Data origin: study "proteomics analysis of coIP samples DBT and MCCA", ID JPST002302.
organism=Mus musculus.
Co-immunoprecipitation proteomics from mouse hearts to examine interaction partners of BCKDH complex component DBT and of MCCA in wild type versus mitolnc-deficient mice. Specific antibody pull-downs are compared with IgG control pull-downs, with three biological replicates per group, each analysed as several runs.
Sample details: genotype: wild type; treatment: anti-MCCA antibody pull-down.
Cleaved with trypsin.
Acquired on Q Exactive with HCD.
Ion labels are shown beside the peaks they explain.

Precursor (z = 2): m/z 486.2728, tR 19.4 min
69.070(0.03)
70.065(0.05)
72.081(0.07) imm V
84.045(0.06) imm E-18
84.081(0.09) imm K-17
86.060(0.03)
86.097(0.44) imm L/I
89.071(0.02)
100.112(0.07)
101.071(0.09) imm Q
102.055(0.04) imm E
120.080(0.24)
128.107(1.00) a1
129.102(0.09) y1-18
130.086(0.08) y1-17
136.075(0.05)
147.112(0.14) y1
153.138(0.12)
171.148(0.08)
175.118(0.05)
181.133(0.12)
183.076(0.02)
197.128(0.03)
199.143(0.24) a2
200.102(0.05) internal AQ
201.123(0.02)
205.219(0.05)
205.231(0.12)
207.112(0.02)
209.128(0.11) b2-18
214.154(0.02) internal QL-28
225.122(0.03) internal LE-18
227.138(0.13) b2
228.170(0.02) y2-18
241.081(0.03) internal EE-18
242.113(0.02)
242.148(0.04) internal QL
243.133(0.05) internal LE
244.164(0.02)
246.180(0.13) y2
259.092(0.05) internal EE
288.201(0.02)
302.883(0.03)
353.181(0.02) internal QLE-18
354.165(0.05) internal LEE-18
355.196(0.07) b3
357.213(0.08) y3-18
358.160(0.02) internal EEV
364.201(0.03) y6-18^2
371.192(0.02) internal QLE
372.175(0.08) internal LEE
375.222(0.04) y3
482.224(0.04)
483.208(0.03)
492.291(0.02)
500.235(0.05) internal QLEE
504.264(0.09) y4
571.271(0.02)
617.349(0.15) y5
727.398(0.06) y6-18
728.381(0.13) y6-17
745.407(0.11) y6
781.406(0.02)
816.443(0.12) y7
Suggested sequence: (+42.01)-IAQLEEVK (prob. 0.85)
Modified residues: acetylation on the N-terminus | Precursor mass error: -2.5 ppm | Matched intensity: 75% | Protein match: ATP synthase peripheral stalk subunit b, mitochondrial (Atp5pb, Q9CQQ7) | Location: 132-139 | Organism: Mus musculus | Order not shown by the fragments: none